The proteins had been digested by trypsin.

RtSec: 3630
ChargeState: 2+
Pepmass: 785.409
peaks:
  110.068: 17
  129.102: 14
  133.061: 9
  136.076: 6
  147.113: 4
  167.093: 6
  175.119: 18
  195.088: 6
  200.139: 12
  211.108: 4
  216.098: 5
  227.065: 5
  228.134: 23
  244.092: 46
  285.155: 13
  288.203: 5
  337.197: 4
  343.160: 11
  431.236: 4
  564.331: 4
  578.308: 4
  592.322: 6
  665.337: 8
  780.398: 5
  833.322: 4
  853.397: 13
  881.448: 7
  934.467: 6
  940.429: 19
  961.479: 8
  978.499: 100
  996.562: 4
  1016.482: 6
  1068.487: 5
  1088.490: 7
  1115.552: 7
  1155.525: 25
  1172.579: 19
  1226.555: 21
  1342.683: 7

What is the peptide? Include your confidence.
NLGIGHPTYTNLNR
Confidence in the match: 0.99

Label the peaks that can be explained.
Y immonium (136.076); GH-CO internal (167.093); y1 (175.119); GH internal (195.088); a2 (200.139); b2-NH3 (211.108); TN internal (216.098); b2 (228.134); b3 (285.155); b6 (592.322); y6 (780.398); y7 (881.448); y8-NH3 (961.479); y8 (978.499); y9 (1115.552); y10 (1172.579); y12 (1342.683)

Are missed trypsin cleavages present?
There are none.

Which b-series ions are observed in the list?
b2, b3 and b6.